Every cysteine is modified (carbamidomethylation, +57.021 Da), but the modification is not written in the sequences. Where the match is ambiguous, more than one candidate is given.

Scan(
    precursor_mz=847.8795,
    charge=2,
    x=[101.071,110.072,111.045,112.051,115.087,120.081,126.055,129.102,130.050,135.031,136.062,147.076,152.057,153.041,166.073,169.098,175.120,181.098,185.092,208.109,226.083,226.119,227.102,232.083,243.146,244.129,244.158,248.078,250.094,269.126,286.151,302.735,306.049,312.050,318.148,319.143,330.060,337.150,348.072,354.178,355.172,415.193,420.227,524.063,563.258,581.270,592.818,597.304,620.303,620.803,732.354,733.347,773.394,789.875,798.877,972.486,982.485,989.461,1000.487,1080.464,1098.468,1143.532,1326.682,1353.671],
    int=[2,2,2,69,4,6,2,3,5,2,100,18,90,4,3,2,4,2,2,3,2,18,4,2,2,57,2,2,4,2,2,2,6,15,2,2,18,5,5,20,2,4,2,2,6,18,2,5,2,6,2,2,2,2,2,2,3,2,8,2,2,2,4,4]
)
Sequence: EREPS[+79.9663]PPPQPQQPQ
Certainty: 90%
Mods: phosphorylation on S5
Monoisotopic mass: 1693.7461 Da
Cleavages seen: 5 of 13
Protein match: DUF8035 domain-containing protein (NCU00627, Q7SI25)
Position in protein: 187-200
Species: Neurospora crassa
Neutral mass: 1693.744 Da
Cleavage: one end was not made by the enzyme
Peak assignments: 101.071 is immonium Q, 130.050 is y1-17, 147.076 is y1, 226.119 is y2-18, 227.102 is y2-17, 244.129 is y2, 269.126 is b2-17, 286.151 is b2, 354.178 is y3-18, 415.193 is b3, 420.227 is internal PPPQ, 581.270 is b5-98, 597.304 is y5, 1000.487 is b9-98, 1098.468 is b9

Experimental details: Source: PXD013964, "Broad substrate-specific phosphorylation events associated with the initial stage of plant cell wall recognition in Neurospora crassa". The biological source of the sample is Neurospora crassa. The digesting enzyme was trypsin. Measurements were performed with Q Exactive as the instrument.